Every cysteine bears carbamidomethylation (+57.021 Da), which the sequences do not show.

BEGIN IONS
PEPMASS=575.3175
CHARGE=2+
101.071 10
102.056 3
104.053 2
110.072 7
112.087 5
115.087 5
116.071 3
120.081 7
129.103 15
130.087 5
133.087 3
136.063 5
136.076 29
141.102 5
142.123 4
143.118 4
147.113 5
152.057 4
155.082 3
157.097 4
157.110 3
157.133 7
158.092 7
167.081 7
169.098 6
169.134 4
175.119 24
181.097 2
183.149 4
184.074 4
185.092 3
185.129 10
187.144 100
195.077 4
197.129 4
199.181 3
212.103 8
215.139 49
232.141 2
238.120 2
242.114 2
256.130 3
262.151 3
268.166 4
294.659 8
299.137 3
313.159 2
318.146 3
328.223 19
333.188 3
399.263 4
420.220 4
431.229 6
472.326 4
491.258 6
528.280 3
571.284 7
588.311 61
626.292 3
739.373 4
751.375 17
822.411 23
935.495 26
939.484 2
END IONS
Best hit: TILAYPASTGR, probability 99%
Mods: none
Molecular formula: C51H84N14O16
Calculated mass: 1148.6190 Da
Precursor error: +1.3 ppm
Intensity explained: 73%
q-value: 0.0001
From protein: Mitochondrial peroxiredoxin PRX1 (rhd, Q7S4F4)
Protein positions: 149-159
Observed mass: 1148.620 Da
Matched peaks: 175.119 = y1, 232.141 = y2, 333.188 = y3, 420.220 = y4, 491.258 = y5, 588.311 = y6, 294.659 = y6 2+, 751.375 = y7, 822.411 = y8, 935.495 = y9, 215.139 = b2, 328.223 = b3, 399.263 = b4, 157.110 = y1-H2O, 158.092 = y1-NH3, 571.284 = y6-NH3, 197.129 = b2-H2O, 187.144 = a2, 141.102 = internal PA-CO, 157.133 = internal LA-CO, 169.098 = internal PA, 185.129 = internal LA, 238.120 = internal PAS-H2O, 256.130 = internal PAS, 112.087 = Imm-R-NH3, 136.076 = Imm-Y

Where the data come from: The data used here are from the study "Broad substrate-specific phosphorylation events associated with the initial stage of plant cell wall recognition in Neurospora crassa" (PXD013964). The sample was taken from Neurospora crassa. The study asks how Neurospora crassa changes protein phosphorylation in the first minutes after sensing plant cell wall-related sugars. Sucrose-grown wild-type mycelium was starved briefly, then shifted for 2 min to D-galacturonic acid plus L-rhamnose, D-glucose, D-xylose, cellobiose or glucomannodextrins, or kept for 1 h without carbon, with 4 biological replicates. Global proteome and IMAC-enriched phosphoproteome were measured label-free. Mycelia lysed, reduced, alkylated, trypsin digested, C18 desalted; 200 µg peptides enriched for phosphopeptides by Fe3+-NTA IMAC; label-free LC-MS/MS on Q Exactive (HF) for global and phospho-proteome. Sample conditions: strain: FGSC 2489; genotype: wild type; medium: Vogel's salts, pre-grown on 2% sucrose; treatment: cellobiose; dose: 0.5%; time: 2 minute; extract: IMAC phosphopeptide enrichment. The proteins underwent trypsin digestion.